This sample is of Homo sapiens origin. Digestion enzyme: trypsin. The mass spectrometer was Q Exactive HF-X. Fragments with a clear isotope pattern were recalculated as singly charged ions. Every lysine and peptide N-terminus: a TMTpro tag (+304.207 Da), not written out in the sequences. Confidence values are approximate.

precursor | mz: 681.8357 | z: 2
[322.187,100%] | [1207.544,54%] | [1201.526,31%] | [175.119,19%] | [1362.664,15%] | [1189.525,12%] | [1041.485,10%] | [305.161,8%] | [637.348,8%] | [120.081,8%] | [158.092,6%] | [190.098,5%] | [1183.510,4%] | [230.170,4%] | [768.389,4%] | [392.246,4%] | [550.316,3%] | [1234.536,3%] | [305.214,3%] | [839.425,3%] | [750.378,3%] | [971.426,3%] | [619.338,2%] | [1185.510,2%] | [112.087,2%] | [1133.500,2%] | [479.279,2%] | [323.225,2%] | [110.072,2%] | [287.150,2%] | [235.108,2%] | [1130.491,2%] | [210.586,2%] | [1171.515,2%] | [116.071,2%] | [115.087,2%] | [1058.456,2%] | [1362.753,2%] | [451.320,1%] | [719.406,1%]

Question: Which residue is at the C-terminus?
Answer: R, that is, arginine.

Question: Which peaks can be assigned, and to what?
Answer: 175.119 [y1 +R], 322.187 [y2 +F], 971.426 [y9], 392.246 [b1 +S], 479.279 [b2 +S], 550.316 [b3 +A], 637.348 [b4 +S], 768.389 [b5 +M], 839.425 [b6 +A], 1041.485 [b8 +SD], 158.092 [y1-NH3], 305.161 [y2-NH3], 619.338 [b4-H2O], 750.378 [b5-H2O], 1362.664 [prec], 112.087 [immonium R-NH3], 120.081 [immonium F], 305.214 [intact tag]

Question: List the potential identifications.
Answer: SSASMASDFR (almost certain, 99%)